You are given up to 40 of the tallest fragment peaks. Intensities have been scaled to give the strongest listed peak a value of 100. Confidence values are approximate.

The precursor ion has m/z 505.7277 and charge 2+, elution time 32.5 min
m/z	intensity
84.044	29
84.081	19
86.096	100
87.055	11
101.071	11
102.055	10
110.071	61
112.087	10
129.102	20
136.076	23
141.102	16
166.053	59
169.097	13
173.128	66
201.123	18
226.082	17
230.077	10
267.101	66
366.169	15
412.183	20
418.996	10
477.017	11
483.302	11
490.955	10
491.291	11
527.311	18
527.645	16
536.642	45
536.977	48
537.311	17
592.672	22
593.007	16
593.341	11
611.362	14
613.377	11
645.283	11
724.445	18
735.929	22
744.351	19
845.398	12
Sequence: SLNDSQVTM[Oxidation]
Confidence in the match: 99%
Modifications: oxidation on M9
Calculated mass: 1009.4386 Da
Taxon: Homo sapiens
Precursor neutral mass: 1009.441 Da
Order taken from the database: S1-L2, N3-Q6
Ions assigned: 84.044 Imm-Q-17, 86.096 Imm-L/I, 87.055 Imm-N, 101.071 Imm-Q, 102.055 y1-64, 166.053 y1, 173.128 a2, 201.123 b2, 230.077 int(ND), 267.101 y2, 366.169 y3, 412.183 b4-18, 645.283 b6, 744.351 b7, 845.398 b8

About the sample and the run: The sample under study is from Homo sapiens. Conditions of this sample: run type: fraction series; strain: SK-N-MC expressing HLA-A*02:01; material: cells; health: Ewing sarcoma; treatment: interferon gamma; dose: 100 IU/mL; time: 24 h; extract: HLA class I peptides (bb7.2 immunoprecipitation); fraction: 3. Take into account that no protease digestion was applied to these peptides. How were the spectra acquired? On Orbitrap Fusion, using HCD.